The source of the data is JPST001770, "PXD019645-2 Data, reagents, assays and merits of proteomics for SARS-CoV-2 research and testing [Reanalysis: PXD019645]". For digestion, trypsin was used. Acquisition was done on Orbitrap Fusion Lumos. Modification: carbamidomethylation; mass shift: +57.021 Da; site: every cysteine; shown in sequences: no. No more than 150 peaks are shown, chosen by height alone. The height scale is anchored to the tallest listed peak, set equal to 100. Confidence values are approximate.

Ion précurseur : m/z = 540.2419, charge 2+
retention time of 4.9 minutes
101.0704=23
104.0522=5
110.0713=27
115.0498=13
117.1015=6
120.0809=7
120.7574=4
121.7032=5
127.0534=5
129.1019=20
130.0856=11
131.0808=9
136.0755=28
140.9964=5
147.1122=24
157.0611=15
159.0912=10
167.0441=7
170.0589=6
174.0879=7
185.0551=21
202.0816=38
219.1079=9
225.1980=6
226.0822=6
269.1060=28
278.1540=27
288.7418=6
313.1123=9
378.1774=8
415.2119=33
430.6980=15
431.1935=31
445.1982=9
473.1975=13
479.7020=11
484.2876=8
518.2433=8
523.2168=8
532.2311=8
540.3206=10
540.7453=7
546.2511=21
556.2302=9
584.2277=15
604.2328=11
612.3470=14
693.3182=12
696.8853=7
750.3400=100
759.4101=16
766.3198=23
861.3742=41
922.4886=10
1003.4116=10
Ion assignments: 101.0704 imm Q, 104.0522 imm M, 110.0713 imm H, 120.0809 imm F, 129.1019 y1-H2O, 130.0856 y1-NH3, 147.1122 y1, 174.0879 a2, 185.0551 b2-NH3, 202.0816 b2, 269.1060 int MH, 278.1540 y2, 313.1123 b3-NH3, 415.2119 y3, 431.1935 y7-NH3 2+, 473.1975 int GFMH, 546.2511 y4, 693.3182 y5, 750.3400 y6, 861.3742 y7-NH3
Rank 1: SNQGFMHMK (0.99)
Molecular formula: C45H70N14O13S2
Monoisotopic mass: 1078.4688 Da
Precursor error: +0.4 ppm
Explained intensity: 59%
Cleavages seen: 7 of 8
Measured neutral mass: 1078.469 Da
Residues whose order the peaks leave open: S1-N2